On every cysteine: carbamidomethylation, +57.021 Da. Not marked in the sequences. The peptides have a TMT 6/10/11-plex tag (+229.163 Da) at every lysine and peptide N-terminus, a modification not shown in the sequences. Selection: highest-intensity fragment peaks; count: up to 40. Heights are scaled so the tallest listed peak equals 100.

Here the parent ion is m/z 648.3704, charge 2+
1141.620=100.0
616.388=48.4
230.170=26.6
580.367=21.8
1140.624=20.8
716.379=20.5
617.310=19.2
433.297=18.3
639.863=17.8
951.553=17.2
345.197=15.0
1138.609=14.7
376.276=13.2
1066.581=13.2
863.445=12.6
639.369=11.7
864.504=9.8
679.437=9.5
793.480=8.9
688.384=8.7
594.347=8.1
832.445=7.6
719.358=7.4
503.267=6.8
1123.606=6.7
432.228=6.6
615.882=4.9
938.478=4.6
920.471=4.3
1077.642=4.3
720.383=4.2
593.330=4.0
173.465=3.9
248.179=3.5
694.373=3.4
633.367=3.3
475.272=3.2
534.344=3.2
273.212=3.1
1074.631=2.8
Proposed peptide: DSANVFGK (0.99)
PTMs: only the fixed ones; Monoisotopic mass: 1294.7287 Da; Mass error: -1.9 ppm; Source protein: Oxygen-evolving enhancer protein 2, chloroplastic (PSBP, P11471); Neutral mass: 1294.726 Da; Specificity: one end was not made by the enzyme; Residues the ladder does not order: none
Peak identities: 230.170 = intact tag, 345.197 = b1, 376.276 = y1, 432.228 = b2, 433.297 = y2, 475.272 = a3, 503.267 = b3, 580.367 = y3, 617.310 = b4, 639.369 = p-18^2, 639.863 = p-17^2, 679.437 = y4, 688.384 = a5, 716.379 = b5, 793.480 = y5, 863.445 = b6, 920.471 = b7, 951.553 = y7

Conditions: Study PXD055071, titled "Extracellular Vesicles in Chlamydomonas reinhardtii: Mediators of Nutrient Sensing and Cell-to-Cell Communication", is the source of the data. Material from Chlamydomonas reinhardtii was analysed. Recorded for this sample: material: extracellular vesicles from culture medium. Enzymatic digestion was performed using trypsin. Fragmentation was carried out by HCD, with Orbitrap Fusion as the instrument.